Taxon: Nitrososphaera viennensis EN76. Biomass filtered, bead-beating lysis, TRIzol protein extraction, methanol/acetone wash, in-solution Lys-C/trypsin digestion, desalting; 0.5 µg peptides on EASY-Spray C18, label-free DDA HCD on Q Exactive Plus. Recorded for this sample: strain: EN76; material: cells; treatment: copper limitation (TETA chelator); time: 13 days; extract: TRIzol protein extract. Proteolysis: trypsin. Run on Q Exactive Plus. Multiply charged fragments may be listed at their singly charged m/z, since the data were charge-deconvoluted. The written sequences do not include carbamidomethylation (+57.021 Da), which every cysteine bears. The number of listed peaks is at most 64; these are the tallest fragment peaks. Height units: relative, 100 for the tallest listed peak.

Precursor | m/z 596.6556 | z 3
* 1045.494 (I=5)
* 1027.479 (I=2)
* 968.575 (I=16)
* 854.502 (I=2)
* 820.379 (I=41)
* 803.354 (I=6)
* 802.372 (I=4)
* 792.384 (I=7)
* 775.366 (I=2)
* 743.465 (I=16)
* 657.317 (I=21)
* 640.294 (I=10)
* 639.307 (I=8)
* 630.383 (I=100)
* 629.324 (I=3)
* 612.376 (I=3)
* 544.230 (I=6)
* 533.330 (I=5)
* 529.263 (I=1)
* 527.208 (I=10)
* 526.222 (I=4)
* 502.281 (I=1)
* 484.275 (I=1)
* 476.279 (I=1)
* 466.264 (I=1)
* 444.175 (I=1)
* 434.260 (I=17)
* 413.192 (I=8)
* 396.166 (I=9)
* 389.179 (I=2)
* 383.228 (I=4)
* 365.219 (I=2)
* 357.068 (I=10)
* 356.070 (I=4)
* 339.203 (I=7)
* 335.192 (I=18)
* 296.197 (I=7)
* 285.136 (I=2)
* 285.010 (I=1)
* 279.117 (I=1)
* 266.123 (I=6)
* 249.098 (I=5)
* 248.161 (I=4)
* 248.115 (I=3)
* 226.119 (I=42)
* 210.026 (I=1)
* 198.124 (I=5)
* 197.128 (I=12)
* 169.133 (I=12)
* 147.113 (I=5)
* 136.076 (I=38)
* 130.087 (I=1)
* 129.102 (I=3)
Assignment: QHFMLYPQIPVVSTK (0.99)
PTMs: none
Error: +0.5 ppm
Matched intensity: 95%
Bond coverage: 12 of 14
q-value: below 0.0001
Protein match: DNA-directed RNA polymerase subunit beta (rpoB, A0A060HG39)
Protein positions: 655-669
Neutral mass: 1786.945 Da
Labelled peaks: 129.102 y(1)-H2O, 130.087 y(1)-NH3, 136.076 imm Y, 147.113 y(1), 169.133 internal PV-CO, 197.128 internal PV, 198.124 internal PQ-CO, 226.119 internal PQ, 248.115 b(2)-H2O, 248.161 y(2), 249.098 b(2)-NH3, 266.123 b(2), 279.117 internal FM, 285.136 internal HF, 296.197 internal PVV, 335.192 y(3), 339.203 internal PQI, 383.228 internal PVVS, 389.179 internal YPQ, 396.166 b(3)-NH3, 413.192 b(3), 434.260 y(4), 476.279 y(9)-NH3++, 484.275 internal PVVST, 526.222 b(4)-H2O, 527.208 b(4)-NH3, 533.330 y(5), 544.230 b(4), 612.376 y(6)-H2O, 629.324 a(5), 630.383 y(6), 639.307 b(5)-H2O, 640.294 b(5)-NH3, 657.317 b(5), 743.465 y(7), 792.384 a(6), 802.372 b(6)-H2O, 803.354 b(6)-NH3, 820.379 b(6), 854.502 y(8)-NH3, 968.575 y(9), 1027.479 b(8)-H2O, 1045.494 b(8)